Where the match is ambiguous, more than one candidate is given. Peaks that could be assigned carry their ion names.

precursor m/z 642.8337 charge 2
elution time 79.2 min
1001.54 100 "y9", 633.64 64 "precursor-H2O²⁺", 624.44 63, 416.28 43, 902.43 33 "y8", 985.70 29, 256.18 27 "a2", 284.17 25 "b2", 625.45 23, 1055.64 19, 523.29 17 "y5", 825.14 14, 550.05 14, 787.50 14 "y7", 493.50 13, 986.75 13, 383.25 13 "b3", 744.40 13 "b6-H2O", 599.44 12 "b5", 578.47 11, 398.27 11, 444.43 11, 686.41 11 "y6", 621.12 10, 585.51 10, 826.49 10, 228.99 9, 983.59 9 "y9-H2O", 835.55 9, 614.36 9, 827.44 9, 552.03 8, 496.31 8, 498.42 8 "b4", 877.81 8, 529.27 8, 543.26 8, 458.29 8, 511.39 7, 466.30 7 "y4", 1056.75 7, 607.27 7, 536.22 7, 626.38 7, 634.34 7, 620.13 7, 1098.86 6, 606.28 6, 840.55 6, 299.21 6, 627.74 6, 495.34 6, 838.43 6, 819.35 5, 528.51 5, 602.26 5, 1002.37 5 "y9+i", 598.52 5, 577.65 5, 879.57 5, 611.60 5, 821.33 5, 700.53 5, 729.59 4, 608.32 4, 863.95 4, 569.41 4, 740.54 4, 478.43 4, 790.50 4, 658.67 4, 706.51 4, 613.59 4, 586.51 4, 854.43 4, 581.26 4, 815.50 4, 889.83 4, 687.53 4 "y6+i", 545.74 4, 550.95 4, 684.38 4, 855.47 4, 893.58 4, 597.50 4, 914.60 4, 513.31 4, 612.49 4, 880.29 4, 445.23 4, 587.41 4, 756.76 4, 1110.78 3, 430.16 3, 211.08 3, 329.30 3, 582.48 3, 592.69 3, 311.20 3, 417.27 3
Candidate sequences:
  (cam)-IIVDTYGGYAR	0.60

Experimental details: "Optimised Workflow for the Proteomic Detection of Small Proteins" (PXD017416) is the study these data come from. Sampled organism(s): Bacillus subtilis subsp. subtilis str. 168. Protein digestion was performed with trypsin. Method used for fragmentation: CID. Low-resolution MS/MS; allow 0.5 m/z on fragment masses.